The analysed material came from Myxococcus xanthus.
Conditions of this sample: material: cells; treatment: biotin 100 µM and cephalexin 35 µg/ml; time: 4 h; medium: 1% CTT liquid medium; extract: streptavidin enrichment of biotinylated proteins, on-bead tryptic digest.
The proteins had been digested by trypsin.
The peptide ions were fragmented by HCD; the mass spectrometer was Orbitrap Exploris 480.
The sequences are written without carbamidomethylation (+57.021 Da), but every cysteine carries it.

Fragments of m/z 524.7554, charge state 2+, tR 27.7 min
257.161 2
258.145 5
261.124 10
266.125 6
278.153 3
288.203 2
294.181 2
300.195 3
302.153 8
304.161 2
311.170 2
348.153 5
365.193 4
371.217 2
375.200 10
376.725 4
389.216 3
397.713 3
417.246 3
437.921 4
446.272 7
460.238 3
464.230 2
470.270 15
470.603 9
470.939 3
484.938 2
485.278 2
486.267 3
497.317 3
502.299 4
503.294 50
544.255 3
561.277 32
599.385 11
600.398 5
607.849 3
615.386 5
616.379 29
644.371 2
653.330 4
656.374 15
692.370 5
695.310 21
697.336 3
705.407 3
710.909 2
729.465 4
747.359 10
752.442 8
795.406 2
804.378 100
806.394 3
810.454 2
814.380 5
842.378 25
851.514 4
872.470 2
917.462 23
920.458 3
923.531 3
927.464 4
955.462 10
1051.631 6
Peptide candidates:
- MLGWWAER: 0.99
Modified residues: none
Calculated mass: 1047.4960 Da
Precursor mass error: +0.2 ppm
Share of listed intensity explained: 35%
Organism: Myxococcus xanthus
Measured neutral mass: 1047.496 Da
Matched peaks:
257.161 2 ?
258.145 5 ?
261.124 10 ?
266.125 6 ?
278.153 3 ?
288.203 2 ?
294.181 2 ?
300.195 3 ?
302.153 8 b3
304.161 2 y2
311.170 2 ?
348.153 5 ?
365.193 4 ?
371.217 2 ?
375.200 10 y3
376.725 4 ?
389.216 3 ?
397.713 3 ?
417.246 3 ?
437.921 4 ?
446.272 7 ?
460.238 3 ?
464.230 2 ?
470.270 15 ?
470.603 9 ?
470.939 3 ?
484.938 2 ?
485.278 2 ?
486.267 3 ?
497.317 3 ?
502.299 4 ?
503.294 50 ?
544.255 3 y4-NH3
561.277 32 y4
599.385 11 ?
600.398 5 ?
607.849 3 ?
615.386 5 ?
616.379 29 ?
644.371 2 ?
653.330 4 ?
656.374 15 ?
692.370 5 ?
695.310 21 ?
697.336 3 ?
705.407 3 ?
710.909 2 ?
729.465 4 ?
747.359 10 y5
752.442 8 ?
795.406 2 ?
804.378 100 y6
806.394 3 ?
810.454 2 ?
814.380 5 ?
842.378 25 ?
851.514 4 ?
872.470 2 ?
917.462 23 y7
920.458 3 ?
923.531 3 ?
927.464 4 ?
955.462 10 ?
1051.631 6 ?
Probable co-eluting peptide: YPPYSLVHLINQK, 3+, precursor 524.62. Ions: b2 261.124, y3 389.216, y4 502.299, y5 615.386, y6 752.442, y7 851.514, y9 1051.631